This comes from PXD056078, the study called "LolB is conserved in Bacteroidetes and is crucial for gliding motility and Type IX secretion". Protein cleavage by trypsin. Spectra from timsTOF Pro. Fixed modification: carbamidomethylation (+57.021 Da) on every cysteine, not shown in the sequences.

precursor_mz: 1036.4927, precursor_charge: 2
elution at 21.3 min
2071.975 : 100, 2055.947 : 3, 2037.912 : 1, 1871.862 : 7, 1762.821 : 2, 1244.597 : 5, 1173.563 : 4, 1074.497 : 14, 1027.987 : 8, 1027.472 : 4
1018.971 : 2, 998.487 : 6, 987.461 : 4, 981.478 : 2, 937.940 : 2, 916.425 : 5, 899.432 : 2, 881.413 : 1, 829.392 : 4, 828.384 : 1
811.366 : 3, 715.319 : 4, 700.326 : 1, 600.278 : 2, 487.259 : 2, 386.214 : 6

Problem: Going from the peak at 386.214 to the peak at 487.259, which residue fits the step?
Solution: A residue mass of 101.048, that of threonine (T), matches the observed gap of 101.045.

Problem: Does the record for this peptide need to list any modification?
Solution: No modification to report.

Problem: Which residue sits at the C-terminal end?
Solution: It is arginine (R).

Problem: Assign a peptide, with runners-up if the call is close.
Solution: SINGNNDLAVSASNNNTPNR
Confidence: high, 99%

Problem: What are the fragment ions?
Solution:
ion	m/z
y3+	386.214
y4+	487.259
b6+	600.278
b8-NH3+	811.366
b8+	828.384
y7+	829.392
b9-H2O+	881.413
b9+	899.432
y8+	916.425
y9+	987.461
b10+	998.487
p-NH3++	1027.987
y10+	1074.497
y11+	1173.563
y12+	1244.597
y18+	1871.862
p+	2071.975

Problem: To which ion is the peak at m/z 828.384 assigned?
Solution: m/z 828.384 = b8+; the first 8 residues (SINGNNDL), charge 1+.

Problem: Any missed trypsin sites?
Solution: No.

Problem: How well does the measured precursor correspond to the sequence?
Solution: By calculation the m/z is 1036.4912, which means an error of +1.4 ppm.